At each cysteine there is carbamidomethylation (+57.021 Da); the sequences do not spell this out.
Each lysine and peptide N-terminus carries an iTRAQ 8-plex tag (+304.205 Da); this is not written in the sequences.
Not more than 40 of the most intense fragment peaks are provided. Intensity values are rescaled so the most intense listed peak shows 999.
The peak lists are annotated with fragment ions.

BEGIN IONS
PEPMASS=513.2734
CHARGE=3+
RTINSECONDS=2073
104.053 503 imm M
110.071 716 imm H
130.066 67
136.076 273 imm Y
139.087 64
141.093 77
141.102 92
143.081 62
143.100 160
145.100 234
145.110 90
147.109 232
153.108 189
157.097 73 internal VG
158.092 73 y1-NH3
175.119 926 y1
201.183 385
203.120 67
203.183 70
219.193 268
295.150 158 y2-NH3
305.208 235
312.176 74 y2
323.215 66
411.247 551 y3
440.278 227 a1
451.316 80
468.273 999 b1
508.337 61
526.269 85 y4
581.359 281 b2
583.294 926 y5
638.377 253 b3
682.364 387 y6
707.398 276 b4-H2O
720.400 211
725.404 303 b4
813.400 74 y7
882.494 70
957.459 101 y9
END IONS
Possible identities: {"YIGSMVGDVHR": "99%"}
PTMs: only the fixed ones
Theoretical neutral mass: 1536.8026 Da
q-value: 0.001
Neutral mass: 1536.798 Da

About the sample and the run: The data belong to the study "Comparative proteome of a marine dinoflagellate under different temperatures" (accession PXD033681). The sample analysed here came from Prorocentrum donghaiense. Digest: trypsin. Spectra from Q Exactive, fragmentation method HCD.